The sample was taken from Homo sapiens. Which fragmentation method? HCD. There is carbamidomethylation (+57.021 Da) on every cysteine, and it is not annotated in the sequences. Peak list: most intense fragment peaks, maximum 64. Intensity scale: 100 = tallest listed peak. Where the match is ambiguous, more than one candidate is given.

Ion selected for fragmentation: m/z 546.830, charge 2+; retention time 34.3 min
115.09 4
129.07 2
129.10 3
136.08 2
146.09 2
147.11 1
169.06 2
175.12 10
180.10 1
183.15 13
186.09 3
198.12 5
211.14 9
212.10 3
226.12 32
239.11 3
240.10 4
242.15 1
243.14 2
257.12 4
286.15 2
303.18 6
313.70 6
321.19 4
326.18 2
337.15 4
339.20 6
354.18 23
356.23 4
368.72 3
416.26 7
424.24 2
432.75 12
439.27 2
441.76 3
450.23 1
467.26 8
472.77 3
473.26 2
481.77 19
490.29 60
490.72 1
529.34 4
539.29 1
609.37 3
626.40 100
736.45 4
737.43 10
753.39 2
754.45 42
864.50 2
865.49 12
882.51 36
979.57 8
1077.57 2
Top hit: LPQQPLLQR
Confidence: 99%
Modifications: none | Cleavages seen: 8 of 8 | From protein: E3 ubiquitin-protein ligase TRIM41 (TRIM41, Q8WV44) | Position in protein: 539-547 | Neutral mass: 1091.645 Da | Residues the ladder does not order: none
Fragment matches: 175.12: y1, 183.15: a2, 198.12: int. PQ-CO, 211.14: b2, 226.12: int. PQ, 242.15: int. LQ, 257.12: int. QQ, 286.15: y2-NH3, 303.18: y2, 313.70: y5 2+, 321.19: b3-H2O, 339.20: b3, 354.18: int. PQQ, 416.26: y3, 439.27: a4, 441.76: y7 2+, 450.23: b4-NH3, 467.26: b4, 481.77: y8-NH3 2+, 490.29: y8 2+, 529.34: y4, 609.37: y5-NH3, 626.40: y5, 737.43: y6-NH3, 754.45: y6, 865.49: y7-NH3, 882.51: y7, 979.57: y8